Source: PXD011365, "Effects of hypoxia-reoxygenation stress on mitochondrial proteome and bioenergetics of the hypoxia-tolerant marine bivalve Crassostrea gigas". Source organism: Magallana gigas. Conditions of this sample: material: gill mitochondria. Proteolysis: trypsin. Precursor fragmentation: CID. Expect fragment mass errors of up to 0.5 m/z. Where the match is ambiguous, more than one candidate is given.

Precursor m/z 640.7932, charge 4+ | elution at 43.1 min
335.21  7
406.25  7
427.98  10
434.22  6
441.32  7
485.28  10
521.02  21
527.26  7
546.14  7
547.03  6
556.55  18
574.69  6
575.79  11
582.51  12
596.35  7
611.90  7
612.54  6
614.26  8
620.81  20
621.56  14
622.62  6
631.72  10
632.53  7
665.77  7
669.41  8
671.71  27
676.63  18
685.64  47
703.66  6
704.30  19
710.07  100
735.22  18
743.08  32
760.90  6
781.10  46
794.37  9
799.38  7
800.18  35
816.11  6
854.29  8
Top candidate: YGNVDATDKQVEEAADNADIHER (99%)
Modified residues: none
Formula: C105H162N32O43
Calculated monoisotopic mass: 2559.1474 Da
Precursor error: -1.4 ppm
Matched intensity: 70%
Bond coverage: 15 of 22
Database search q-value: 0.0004
Neutral mass: 2559.144 Da
Annotated peaks: y19³⁺ (710.07), y12²⁺ (685.64), y21³⁺ (781.10), y22³⁺ (800.18), y20³⁺ (743.08), y18³⁺ (671.71), y9²⁺ (521.02), y11²⁺ (620.81), y13²⁺ (735.22), y10²⁺ (556.55), y15³⁺ (575.79), y7²⁺ (427.98), y8²⁺ (485.28), y5 (669.41), y3 (441.32), b3 (335.21), b11²⁺ (596.35), b14²⁺ (760.90), b4 (434.22)